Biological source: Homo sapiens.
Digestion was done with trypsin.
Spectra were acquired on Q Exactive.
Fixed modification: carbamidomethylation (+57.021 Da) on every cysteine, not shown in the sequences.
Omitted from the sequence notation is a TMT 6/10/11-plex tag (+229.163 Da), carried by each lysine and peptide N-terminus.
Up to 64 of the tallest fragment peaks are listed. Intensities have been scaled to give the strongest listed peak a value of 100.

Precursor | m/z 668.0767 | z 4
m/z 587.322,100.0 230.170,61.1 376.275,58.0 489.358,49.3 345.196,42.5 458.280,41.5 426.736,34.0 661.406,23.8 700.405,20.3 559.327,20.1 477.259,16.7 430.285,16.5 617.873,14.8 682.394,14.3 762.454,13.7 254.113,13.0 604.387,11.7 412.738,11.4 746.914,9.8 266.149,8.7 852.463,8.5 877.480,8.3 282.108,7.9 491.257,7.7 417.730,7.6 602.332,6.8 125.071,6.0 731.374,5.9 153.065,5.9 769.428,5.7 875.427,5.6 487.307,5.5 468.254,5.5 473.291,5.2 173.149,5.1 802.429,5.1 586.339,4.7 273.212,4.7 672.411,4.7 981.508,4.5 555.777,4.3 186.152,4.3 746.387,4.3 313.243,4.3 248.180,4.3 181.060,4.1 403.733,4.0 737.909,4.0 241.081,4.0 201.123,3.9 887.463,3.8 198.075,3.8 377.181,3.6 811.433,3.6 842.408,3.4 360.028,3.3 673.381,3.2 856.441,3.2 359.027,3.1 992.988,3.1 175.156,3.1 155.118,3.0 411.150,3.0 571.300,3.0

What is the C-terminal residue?
Lysine (K).

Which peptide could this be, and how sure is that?
DIEIS[Phospho]T[Phospho]EEEKDTGDLK - 99%

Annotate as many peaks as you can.
230.170,cleaved tag
345.196,b1+
376.275,y1+
430.285,a2+
458.280,b2+
473.291,int KD
487.307,int EK
489.358,y2+
559.327,a3+
587.322,b3+
602.332,int EKD
604.387,y3+
617.873,y7++
661.406,y4+
672.411,a4+
673.381,y8-H2O++
682.394,y8++
700.405,b4+
731.374,int EEKD
737.909,y9-H2O++
746.914,y9++
762.454,y5+
769.428,b5-H3PO4+
802.429,y10-H2O++
811.433,y10++
877.480,y6+
992.988,y13-H3PO4++

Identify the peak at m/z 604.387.
Assignment for m/z 604.387: y3+, i.e. the last 3 residues (DLK), charge 1+.